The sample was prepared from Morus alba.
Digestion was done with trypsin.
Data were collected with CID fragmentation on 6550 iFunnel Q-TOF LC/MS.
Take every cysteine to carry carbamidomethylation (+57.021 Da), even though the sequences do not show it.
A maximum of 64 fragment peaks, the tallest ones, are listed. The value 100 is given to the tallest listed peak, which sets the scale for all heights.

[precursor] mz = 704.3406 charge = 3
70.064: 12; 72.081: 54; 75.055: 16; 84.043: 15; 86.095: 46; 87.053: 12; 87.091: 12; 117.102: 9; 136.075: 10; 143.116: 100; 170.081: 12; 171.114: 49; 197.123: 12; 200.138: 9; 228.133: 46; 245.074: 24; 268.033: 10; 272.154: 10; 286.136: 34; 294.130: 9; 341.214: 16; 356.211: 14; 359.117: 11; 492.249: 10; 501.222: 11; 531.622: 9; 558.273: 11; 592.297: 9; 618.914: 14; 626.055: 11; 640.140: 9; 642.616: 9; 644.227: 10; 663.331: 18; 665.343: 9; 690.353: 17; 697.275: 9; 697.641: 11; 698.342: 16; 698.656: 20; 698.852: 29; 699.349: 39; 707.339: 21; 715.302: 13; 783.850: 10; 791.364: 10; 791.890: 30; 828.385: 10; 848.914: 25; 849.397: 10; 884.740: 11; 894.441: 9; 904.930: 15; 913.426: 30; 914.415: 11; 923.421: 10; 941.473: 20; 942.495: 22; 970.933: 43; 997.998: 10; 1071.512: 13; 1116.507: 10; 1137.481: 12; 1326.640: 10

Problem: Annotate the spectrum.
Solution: 143.12: a2; 171.11: b2; 86.10: immonium L/I; 970.93: y17++; 699.35: y13++ iso1; 286.14: b3; 791.89: y14++; 913.43: y16++; 698.85: y13++; 848.91: y15++; 245.07: internal DE; 698.66: parent-NH3+++; 941.47: y8; 663.33: y12++; 690.35: y6; 698.34: parent-H2O+++; 904.93: y16-NH3++; 715.30: b6; 70.06: immonium P; 359.12: internal DEN; 592.30: y10++

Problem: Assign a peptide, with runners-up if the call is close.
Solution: GIDENWAAALEHNPEAFAR 0.99

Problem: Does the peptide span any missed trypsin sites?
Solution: Zero.

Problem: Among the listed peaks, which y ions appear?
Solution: y6, y8, y10, y12, y13, y14, y15, y16 and y17.

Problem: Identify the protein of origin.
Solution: DNA damage-inducible protein 1 (L484_023749, W9RCT4, Morus notabilis), residues 175 to 193.

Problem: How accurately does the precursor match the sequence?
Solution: We calculate m/z 704.3362, so the error is +6.2 ppm.